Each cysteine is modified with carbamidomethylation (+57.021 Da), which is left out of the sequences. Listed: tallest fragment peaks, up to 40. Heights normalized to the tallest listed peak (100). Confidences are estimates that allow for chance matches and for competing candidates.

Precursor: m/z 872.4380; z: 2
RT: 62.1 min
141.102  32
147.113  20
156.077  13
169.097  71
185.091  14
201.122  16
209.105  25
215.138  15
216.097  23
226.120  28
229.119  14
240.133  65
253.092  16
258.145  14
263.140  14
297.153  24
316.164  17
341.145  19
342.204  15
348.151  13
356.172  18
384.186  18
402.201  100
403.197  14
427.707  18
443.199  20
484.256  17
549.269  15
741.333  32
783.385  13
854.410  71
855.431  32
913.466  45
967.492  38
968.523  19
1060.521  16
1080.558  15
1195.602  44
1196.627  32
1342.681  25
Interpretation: AHFSPSNIILDFPAAGS
Match probability: 0.99
Calculated monoisotopic mass: 1742.8628 Da; Neutral mass: 1742.861 Da; Residues the ladder does not order: A1-H2, P5-N7, L10-D11, P13-S17
Fragment matches: y5+ at 402.201 | y6+ at 549.269 | b2+ at 209.105 | b3+ at 356.172 | b4+ at 443.199 | b7+ at 741.333 | b8+ at 854.410 | b8++ at 427.707 | b9+ at 967.492 | b9++ at 484.256 | b11+ at 1195.602 | b12+ at 1342.681 | y3-H2O+ at 216.097 | y5-H2O+ at 384.186 | internal PA-CO at 141.102 | internal PA at 169.097 | internal SP at 185.091 | internal LD-CO at 201.122 | internal LD at 229.119 | internal PAA at 240.133 | internal FPA at 316.164 | internal ILD at 342.204

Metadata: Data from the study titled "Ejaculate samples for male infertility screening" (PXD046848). The sample is from Homo sapiens. Conditions of this sample: material: seminal plasma; clinical group: healthy normozoospermic fertile. The proteins had been digested by trypsin. Instrument for these spectra: Q Exactive HF.